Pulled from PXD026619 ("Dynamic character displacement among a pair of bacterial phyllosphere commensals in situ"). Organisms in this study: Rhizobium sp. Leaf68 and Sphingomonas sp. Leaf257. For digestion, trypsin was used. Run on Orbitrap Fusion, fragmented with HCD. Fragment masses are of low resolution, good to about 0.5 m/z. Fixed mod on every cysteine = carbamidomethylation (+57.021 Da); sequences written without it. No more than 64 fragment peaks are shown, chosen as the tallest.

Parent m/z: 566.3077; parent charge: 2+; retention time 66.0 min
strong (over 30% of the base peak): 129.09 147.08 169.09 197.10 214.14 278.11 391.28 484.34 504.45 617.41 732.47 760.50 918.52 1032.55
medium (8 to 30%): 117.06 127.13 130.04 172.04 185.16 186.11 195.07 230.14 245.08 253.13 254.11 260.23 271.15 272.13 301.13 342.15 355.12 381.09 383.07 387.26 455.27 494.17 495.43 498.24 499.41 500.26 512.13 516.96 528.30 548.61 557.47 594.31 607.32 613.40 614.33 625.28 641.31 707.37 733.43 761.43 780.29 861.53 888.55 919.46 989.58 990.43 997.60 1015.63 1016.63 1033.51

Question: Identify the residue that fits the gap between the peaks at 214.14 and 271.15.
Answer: Difference 57.01, in line with glycine (G) (residue mass 57.02).

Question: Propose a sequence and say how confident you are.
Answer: VNGEDLLIMK, 99%

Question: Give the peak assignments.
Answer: 129.09 [y1-H2O], 147.08 [y1], 186.11 [a2], 197.10 [b2-NH3], 214.14 [b2], 253.13 [b3-H2O], 260.23 [y2-H2O], 271.15 [b3], 278.11 [y2], 391.28 [y3], 498.24 [b5-NH3], 504.45 [y4], 516.96 [y9++], 557.47 [precursor-H2O++], 617.41 [y5], 732.47 [y6], 733.43 [y6 isotope], 861.53 [y7], 918.52 [y8], 919.46 [y8 isotope], 1032.55 [y9], 1033.51 [y9 isotope]

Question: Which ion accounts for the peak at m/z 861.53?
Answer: The annotation at m/z 861.53 is y7, which stands for the last 7 residues (EDLLIMK), charge 1+.

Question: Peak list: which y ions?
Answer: y1, y2, y3, y4, y5, y6, y7, y8 and y9.

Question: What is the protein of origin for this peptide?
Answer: Co-chaperonin GroES (groES, A0A147ISY4, Sphingomonas sanguinis), residues 77 to 86 (not unique: other genes encoding it, 1).